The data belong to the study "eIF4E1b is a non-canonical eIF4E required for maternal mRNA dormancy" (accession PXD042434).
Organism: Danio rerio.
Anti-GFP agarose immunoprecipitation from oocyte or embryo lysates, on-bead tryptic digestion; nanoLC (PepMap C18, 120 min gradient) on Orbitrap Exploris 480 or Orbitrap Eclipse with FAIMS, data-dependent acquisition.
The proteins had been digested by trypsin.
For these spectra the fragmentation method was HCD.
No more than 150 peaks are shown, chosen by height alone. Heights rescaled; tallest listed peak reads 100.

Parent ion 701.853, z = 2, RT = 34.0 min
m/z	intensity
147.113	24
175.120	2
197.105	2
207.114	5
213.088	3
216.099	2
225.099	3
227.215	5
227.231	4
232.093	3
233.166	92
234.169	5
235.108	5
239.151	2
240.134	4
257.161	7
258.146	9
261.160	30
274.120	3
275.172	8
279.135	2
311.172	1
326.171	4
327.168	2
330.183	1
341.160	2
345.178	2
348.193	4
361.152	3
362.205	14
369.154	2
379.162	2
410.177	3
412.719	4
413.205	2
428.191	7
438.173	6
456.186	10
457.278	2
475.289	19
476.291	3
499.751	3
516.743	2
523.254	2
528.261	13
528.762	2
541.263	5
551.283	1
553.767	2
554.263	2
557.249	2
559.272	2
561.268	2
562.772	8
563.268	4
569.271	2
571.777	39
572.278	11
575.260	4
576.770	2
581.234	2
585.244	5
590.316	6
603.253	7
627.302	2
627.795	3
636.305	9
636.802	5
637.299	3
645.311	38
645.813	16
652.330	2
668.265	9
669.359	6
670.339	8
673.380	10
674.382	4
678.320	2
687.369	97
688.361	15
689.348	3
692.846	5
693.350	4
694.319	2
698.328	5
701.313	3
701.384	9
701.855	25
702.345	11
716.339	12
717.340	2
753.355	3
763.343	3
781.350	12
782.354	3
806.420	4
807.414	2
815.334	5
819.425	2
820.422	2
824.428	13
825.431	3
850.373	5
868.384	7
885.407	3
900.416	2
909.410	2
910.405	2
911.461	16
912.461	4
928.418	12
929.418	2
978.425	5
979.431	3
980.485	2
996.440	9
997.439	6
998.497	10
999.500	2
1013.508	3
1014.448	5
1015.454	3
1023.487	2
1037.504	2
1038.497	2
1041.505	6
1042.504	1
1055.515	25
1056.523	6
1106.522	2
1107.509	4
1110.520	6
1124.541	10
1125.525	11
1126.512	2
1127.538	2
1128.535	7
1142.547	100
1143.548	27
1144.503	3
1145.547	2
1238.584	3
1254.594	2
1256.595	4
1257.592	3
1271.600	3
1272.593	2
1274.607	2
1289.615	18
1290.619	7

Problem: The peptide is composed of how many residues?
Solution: 13 residues long.

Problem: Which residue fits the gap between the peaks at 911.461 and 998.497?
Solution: A residue mass of 87.032, that of serine (S), matches the observed gap of 87.036.

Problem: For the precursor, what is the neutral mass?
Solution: Using (m/z − 1.00728) × 2, the mass is 1401.691 Da.

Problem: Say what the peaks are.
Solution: y1 +K at 147.11, y2 +Q at 275.17, y3 +S at 362.21, y4 +L at 475.29, y5 +D at 590.32, y6 +P at 687.37, y7 +H at 824.43, y7++ at 412.72, y8 +S at 911.46, y9 +S at 998.50, y9++ at 499.75, y10 +G at 1055.52, y10++ at 528.26, y11 +S at 1142.55, y11++ at 571.78, y12 +F at 1289.62, y12++ at 645.31, b2 +IF at 261.16, b3 +S at 348.19, b7 at 716.34, b9 +PD at 928.42, b10 +L at 1041.51, b11 +S at 1128.54, b12 +Q at 1256.60, y2-H2O at 257.16, y2-NH3 at 258.15, y3-NH3 at 345.18, y4-H2O at 457.28, y6-H2O at 669.36, y6-NH3 at 670.34, y7-H2O at 806.42, y9-H2O at 980.49, y10-H2O at 1037.50, y10-NH3 at 1038.50, y11-H2O at 1124.54, y11-NH3 at 1125.53, y11-H2O++ at 562.77, y12-H2O at 1271.60, y12-H2O++ at 636.31, b3-H2O at 330.18, b6-H2O at 561.27, b7-H2O at 698.33, b9-H2O at 910.41, b10-H2O at 1023.49, b11-H2O at 1110.52, b12-H2O at 1238.58, a2 at 233.17, a10 at 1013.51, precursor-H2O++ at 692.85, precursor++ at 701.86, int SH-CO at 197.11, int FS-CO at 207.11, int PD at 213.09, int SQ at 216.10, int SH at 225.10, int SGS at 232.09, int FS at 235.11, int PDL at 326.17, int GSSH at 369.15, int FSGS at 379.16, int PDLS at 413.21, int PDLSQ at 541.26, a2 iso1 at 234.17, y4 iso1 at 476.29, y10++ iso1 at 528.76, y11++ iso1 at 572.28, y12-H2O++ iso1 at 636.80, y12-H2O++ iso2 at 637.30, y12++ iso1 at 645.81, precursor-H2O++ iso1 at 693.35, b7 iso1 at 717.34, y7 iso1 at 825.43, y8 iso1 at 912.46, b9 iso1 at 929.42, y9 iso1 at 999.50, b10 iso1 at 1042.50, y10 iso1 at 1056.52, y11 iso1 at 1143.55, b12 iso1 at 1257.59, y12-H2O iso1 at 1272.59, y12 iso1 at 1290.62

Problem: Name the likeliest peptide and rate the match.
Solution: IFSGSSHPDLSQK (high)

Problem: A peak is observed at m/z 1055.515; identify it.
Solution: You are looking at y10 at m/z 1055.515, which corresponds to the last 10 residues (GSSHPDLSQK), charge 1+.